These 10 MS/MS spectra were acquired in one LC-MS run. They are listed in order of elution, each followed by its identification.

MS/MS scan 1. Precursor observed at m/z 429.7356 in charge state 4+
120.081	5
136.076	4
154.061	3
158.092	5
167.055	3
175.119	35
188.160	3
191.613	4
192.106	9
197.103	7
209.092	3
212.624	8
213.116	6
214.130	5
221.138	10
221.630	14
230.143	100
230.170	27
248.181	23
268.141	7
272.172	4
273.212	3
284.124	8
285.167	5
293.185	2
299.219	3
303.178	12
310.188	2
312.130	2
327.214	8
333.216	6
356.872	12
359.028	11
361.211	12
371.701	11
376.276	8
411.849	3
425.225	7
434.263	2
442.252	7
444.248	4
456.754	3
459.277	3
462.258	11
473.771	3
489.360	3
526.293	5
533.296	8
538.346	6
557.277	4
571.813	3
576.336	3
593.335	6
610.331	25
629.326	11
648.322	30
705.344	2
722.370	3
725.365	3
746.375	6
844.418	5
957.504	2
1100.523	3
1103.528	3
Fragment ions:
y_1 +R: 175.119
y_3 +QR: 459.277
y_3++: 230.143
y_4+++ +D: 192.106
y_6++ +PA: 371.701
y_9+++ +GRL: 356.872
b_1 +[TMT6plex]-M: 361.211
b_2 +T: 462.258
b_3 +A: 533.296
b_4 +D: 648.322
b_5 +G: 705.344
b_9++: 571.813
b_10++ +D: 629.326
y_1-NH3: 158.092
y_3-NH3: 442.252
y_3-NH3++: 221.630
y_4-NH3: 557.277
y_6-NH3: 725.365
y_9-NH3++: 526.293
b_2-H2O: 444.248
b_6-NH3: 844.418
b_7-NH3: 957.504
a_1: 333.216
a_2: 434.263
internal GR: 214.130
internal PAD: 284.124
internal QR: 285.167
internal GRL: 327.214
intact tag: 230.170
Peptide matches:
* [TMT6plex]-MTADGRLPADQRR - high, 99%
Source protein: Mitochondrial 2-oxoglutarate/malate carrier protein (SLC25A11, Q02978)

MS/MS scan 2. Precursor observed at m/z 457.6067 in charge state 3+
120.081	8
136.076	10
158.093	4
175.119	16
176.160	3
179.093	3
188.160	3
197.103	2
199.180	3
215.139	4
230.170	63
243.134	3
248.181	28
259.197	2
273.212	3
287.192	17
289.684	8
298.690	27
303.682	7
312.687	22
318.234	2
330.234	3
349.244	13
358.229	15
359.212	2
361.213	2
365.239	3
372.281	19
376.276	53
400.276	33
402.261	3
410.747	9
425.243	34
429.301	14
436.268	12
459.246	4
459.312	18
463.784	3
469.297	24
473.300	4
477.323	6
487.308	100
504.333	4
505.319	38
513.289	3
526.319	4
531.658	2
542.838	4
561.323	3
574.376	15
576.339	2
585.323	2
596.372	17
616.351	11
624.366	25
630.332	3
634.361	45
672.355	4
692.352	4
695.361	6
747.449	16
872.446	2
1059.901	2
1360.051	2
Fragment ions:
y_1 +K[TMT6plex]: 376.276
y_2 +E: 505.319
y_3 +E: 634.361
y_4 +L: 747.449
b_1 +[TMT6plex]-G: 287.192
b_2 +I: 400.276
b_3 +S: 487.308
b_4 +H: 624.366
b_4++: 312.687
y_3-H2O: 616.351
b_3-H2O: 469.297
b_4-H2O++: 303.682
a_1: 259.197
a_2: 372.281
a_3: 459.312
a_4: 596.372
internal LE-CO: 215.139
internal LE: 243.134
intact tag: 230.170
Peptide matches:
* [TMT6plex]-GISHLEEK[TMT6plex] - high, 99%
Source protein: Splicing factor Cactin (CACTIN, Q8WUQ7)

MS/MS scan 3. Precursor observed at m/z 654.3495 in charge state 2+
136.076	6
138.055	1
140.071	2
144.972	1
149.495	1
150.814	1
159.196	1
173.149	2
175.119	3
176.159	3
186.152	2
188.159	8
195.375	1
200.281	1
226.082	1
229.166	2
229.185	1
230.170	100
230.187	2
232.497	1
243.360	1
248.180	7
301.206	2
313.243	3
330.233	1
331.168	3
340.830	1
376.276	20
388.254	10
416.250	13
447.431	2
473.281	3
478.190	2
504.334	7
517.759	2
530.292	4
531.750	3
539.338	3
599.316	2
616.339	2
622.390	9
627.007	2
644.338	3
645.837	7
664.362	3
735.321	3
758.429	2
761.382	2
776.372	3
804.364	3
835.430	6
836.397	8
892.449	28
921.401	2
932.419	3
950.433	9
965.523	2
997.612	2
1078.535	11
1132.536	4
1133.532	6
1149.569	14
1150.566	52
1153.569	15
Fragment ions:
y_1 +K[TMT6plex]: 376.276
y_2 +Q: 504.334
y_3 +C[Carbamidomethyl]: 664.362
y_5 +GN: 835.430
y_6 +G: 892.449
b_1 +[TMT6plex]-W: 416.250
b_3 +GG: 530.292
b_4 +N: 644.338
b_5 +C[Carbamidomethyl]: 804.364
b_6 +Q: 932.419
y_4-NH3: 761.382
a_1: 388.254
a_4: 616.339
a_5: 776.372
precursor-NH3++: 645.837
intact tag: 230.170
Peptide matches:
* [TMT6plex]-WGGNC[Carbamidomethyl]QK[TMT6plex] - high, 99%
Source protein: Carbonic anhydrase 4 (CA4, P22748)

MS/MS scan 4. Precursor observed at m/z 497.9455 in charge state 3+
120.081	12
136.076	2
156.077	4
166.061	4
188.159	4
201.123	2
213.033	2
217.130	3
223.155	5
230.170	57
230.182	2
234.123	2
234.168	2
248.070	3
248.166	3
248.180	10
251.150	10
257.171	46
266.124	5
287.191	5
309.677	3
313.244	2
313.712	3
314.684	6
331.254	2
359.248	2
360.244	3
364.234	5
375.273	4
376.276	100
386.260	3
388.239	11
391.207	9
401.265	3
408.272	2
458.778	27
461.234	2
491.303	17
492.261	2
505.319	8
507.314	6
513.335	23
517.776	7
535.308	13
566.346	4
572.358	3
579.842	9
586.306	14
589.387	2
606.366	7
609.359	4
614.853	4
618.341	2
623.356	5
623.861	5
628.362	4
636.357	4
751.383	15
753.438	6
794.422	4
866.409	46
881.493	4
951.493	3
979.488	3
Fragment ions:
y_1 +K[TMT6plex]: 376.276
y_2 +H: 513.335
y_2++: 257.171
y_3++ +L: 313.712
b_1 +[TMT6plex]-G: 287.191
b_2 +T: 388.239
b_3 +F: 535.308
b_4 +T: 636.357
b_5 +D: 751.383
b_6 +D: 866.409
b_7 +L: 979.488
y_1-NH3: 359.248
b_4-H2O: 618.341
a_2: 360.244
a_3: 507.314
a_7: 951.493
internal LH-CO: 223.155
internal LH: 251.150
F immonium: 120.081
intact tag: 230.170
Peptide matches:
* [TMT6plex]-GTFTDDLHK[TMT6plex] - high, 99%

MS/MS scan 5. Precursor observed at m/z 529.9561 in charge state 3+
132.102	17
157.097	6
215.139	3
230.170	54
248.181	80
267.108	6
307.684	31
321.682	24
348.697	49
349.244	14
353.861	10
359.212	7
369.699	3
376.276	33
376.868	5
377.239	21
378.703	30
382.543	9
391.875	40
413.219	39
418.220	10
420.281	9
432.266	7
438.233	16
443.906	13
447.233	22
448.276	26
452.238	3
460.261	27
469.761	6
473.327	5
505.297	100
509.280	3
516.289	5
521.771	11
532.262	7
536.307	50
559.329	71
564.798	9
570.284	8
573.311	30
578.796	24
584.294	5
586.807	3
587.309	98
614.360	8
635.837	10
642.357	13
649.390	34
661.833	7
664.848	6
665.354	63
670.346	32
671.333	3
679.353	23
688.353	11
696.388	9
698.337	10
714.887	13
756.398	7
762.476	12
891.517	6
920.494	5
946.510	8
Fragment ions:
y_1 +L: 132.102
y_8: 946.510
b_1 +[TMT6plex]-F: 377.239
b_2 +A: 448.276
b_3 +G: 505.297
b_4 +H: 642.357
b_4++: 321.682
b_5 +N: 756.398
b_5++: 378.703
b_6++ +F: 452.238
b_8++ +RN: 587.309
b_9++ +P: 635.837
b_10++ +S: 679.353
b_5-H2O++: 369.699
b_7-NH3++: 521.771
b_8-NH3++: 578.796
b_10-H2O++: 670.346
a_1: 349.244
a_2: 420.281
a_4: 614.360
internal NFR: 418.220
internal NFRN: 532.262
intact tag: 230.170
Peptide matches:
* [TMT6plex]-FAGHNFRNPSVL - high, 99%
Source protein: Gamma-enolase (ENO2, P09104)

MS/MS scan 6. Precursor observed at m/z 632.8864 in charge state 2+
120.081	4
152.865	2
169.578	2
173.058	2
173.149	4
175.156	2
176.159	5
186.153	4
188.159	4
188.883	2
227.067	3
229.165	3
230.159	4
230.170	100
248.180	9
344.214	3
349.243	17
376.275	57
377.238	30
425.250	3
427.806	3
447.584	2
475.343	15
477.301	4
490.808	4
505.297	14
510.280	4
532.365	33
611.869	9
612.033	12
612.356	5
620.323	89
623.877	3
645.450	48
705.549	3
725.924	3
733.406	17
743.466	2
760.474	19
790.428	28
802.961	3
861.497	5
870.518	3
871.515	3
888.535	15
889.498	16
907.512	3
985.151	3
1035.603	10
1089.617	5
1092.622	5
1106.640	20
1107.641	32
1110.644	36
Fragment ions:
y_1 +K[TMT6plex]: 376.275
y_2 +V: 475.343
y_3 +G: 532.365
y_4 +L: 645.450
y_5 +D: 760.474
y_6 +Q: 888.535
b_1 +[TMT6plex]-F: 377.238
b_2 +Q: 505.297
b_3 +D: 620.323
b_4 +L: 733.406
b_5 +G: 790.428
b_6 +V: 889.498
y_6-H2O: 870.518
y_6-NH3: 871.515
a_1: 349.243
a_2: 477.301
a_6: 861.497
precursor-H2O++: 623.877
F immonium: 120.081
intact tag: 230.170
Peptide matches:
* [TMT6plex]-FQDLGVK[TMT6plex] - high, 99%
Source protein: Septin-9 (SEPTIN9, Q9UHD8)

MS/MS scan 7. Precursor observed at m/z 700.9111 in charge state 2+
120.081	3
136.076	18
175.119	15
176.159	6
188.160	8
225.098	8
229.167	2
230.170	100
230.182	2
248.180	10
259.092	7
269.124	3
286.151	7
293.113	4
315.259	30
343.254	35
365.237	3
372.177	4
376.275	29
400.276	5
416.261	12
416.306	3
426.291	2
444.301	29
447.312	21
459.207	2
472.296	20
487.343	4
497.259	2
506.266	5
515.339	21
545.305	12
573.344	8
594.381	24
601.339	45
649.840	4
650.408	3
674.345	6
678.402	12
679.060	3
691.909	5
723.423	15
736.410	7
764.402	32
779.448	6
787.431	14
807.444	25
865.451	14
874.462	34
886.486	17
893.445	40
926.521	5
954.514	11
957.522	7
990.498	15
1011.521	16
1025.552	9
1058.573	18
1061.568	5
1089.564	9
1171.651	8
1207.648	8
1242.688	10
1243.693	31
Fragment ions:
y_1 +K[TMT6plex]: 376.275
y_2 +A: 447.312
y_3 +F: 594.381
y_4 +E: 723.423
y_5 +Y: 886.486
y_6 +A: 957.522
y_7 +T: 1058.573
b_1 +[TMT6plex]-L: 343.254
b_2 +T: 444.301
b_3 +A: 515.339
b_4 +Y: 678.402
b_5 +E: 807.444
b_6 +F: 954.514
b_7 +A: 1025.552
b_2-H2O: 426.291
a_1: 315.259
a_2: 416.306
a_3: 487.343
a_4: 650.408
a_5: 779.448
a_6: 926.521
precursor-H2O++: 691.909
F immonium: 120.081
Y immonium: 136.076
intact tag: 230.170
Peptide matches:
* [TMT6plex]-LTAYEFAK[TMT6plex] - high, 99%
Source protein: Estradiol 17-beta-dehydrogenase 11 (HSD17B11, Q8NBQ5)

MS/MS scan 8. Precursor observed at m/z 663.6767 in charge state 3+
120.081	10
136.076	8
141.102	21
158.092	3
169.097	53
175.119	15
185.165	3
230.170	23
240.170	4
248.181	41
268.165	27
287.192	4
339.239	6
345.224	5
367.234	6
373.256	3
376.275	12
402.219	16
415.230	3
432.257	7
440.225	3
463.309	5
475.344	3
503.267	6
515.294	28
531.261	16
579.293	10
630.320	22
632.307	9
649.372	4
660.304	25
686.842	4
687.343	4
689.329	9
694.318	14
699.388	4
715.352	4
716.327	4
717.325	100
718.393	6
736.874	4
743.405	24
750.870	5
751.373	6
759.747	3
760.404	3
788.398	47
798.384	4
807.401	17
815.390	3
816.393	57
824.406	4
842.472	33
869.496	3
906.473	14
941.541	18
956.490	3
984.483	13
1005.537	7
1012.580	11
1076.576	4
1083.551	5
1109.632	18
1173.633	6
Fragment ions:
y_1 +R: 175.119
y_3 +GL: 345.224
y_4 +S: 432.257
y_5 +M[Oxidation]: 579.293
y_6 +D: 694.318
y_7 +I: 807.401
y_8 +V: 906.473
y_9 +V: 1005.537
y_10 +A: 1076.576
y_11 +P: 1173.633
b_1 +[TMT6plex]-G: 287.192
b_2 +D: 402.219
b_3 +E: 531.261
b_4 +E: 660.304
b_5 +G: 717.325
b_6 +V: 816.393
b_8 +PA: 984.483
b_9 +V: 1083.551
y_1-NH3: 158.092
y_4-NH3: 415.230
y_5-CH4SO: 515.294
y_6-CH4SO: 630.320
y_7-CH4SO: 743.405
y_8-CH4SO: 842.472
y_9-CH4SO: 941.541
y_10-CH4SO: 1012.580
y_11-CH4SO: 1109.632
b_6-H2O: 798.384
a_4: 632.307
a_5: 689.329
a_6: 788.398
a_8: 956.490
internal PA-CO: 141.102
internal PA: 169.097
internal VPA: 268.165
internal VPAV: 367.234
intact tag: 230.170
Peptide matches:
* [TMT6plex]-GDEEGVPAVVIDM[Oxidation]SGLR - high, 99%
Source protein: Plastin-2 (LCP1, P13796)

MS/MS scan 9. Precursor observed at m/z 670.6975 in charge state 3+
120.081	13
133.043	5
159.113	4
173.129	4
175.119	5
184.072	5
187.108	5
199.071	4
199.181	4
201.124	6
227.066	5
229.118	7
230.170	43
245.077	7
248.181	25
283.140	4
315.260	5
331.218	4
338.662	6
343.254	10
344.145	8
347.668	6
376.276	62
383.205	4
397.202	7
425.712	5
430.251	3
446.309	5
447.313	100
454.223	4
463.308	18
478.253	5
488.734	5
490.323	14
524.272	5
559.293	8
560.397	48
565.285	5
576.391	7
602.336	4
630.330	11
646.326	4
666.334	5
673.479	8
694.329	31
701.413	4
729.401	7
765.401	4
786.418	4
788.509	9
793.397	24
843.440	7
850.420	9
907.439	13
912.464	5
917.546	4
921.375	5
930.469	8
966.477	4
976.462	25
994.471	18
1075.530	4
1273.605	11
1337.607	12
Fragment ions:
y_1 +K[TMT6plex]: 376.276
y_2 +A: 447.313
y_3 +I: 560.397
y_4 +L: 673.479
y_5 +D: 788.509
y_6 +E: 917.546
b_1 +[TMT6plex]-T: 331.218
b_2 +M[Oxidation]: 478.253
b_3 +S: 565.285
b_4 +E: 694.329
b_5 +V: 793.397
b_6 +G: 850.420
b_7 +G: 907.439
b_8 +S: 994.471
b_11 +VED: 1337.607
b_4-CH4SO: 630.330
b_5-CH4SO: 729.401
b_6-CH4SO: 786.418
b_7-CH4SO: 843.440
b_8-CH4SO: 930.469
b_8-H2O: 976.462
b_9-H2O: 1075.530
b_11-CH4SO: 1273.605
a_4: 666.334
a_5: 765.401
a_8: 966.477
internal SV-CO: 159.113
internal SV: 187.108
internal EV-CO: 201.124
internal ED-H2O: 227.066
internal EV: 229.118
internal ED: 245.077
internal VED: 344.145
intact tag: 230.170
Peptide matches:
* [TMT6plex]-TM[Oxidation]SEVGGSVEDLIAK[TMT6plex] - high, 99%
Source protein: Cathepsin D (CTSD, P07339)

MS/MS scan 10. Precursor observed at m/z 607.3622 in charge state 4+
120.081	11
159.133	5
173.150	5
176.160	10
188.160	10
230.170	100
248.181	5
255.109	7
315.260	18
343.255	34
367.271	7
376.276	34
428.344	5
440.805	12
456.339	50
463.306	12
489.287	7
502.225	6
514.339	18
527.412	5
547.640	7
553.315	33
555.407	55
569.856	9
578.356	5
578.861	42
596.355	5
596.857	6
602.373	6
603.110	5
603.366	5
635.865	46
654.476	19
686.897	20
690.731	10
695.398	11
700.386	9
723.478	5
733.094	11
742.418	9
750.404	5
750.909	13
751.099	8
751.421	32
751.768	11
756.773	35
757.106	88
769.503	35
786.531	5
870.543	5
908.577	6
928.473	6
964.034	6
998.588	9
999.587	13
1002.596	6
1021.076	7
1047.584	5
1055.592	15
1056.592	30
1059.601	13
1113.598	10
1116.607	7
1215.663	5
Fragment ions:
y_1 +K[TMT6plex]: 376.276
y_2++ +K[TMT6plex]: 367.271
y_3++ +F: 440.805
y_4++ +F: 514.339
y_5++ +E: 578.861
y_7++ +TD: 686.897
y_8++ +E: 751.421
y_9+++ +R: 553.315
y_13+++: 695.398
b_1 +[TMT6plex]-L: 343.255
b_2 +L: 456.339
b_3 +V: 555.407
b_4 +V: 654.476
b_5 +D: 769.503
b_6++ +R: 463.306
b_8++ +ET: 578.356
b_9++ +D: 635.865
b_10++ +E: 700.386
y_5-H2O++: 569.856
y_8-H2O++: 742.418
b_6-NH3: 908.577
a_1: 315.260
a_2: 428.344
a_3: 527.412
precursor-NH3++++: 603.110
internal DRET: 502.225
F immonium: 120.081
intact tag: 230.170
precursor-NH3++++ M+1: 603.366
Peptide matches:
* [TMT6plex]-LLVVDRETDEFFK[TMT6plex]K[TMT6plex] - high, 99%
Source protein: Na(+)/H(+) exchange regulatory cofactor NHE-RF1 (NHERF1, O14745)

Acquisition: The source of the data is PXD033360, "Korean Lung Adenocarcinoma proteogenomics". Organism(s): Homo sapiens. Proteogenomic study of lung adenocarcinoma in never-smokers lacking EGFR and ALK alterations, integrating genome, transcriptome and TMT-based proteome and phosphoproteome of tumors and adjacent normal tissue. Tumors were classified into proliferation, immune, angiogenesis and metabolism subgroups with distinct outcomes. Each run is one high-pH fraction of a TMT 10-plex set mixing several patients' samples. Conditions of this sample: material: lung tissue; clinical group: never-smoker lung adenocarcinoma without EGFR or ALK alteration; extract: tryptic peptides, high-pH reversed-phase fraction, global proteome; fraction: 13. Proteolytic enzyme: trypsin. MS/MS on Q Exactive, fragmentation by HCD.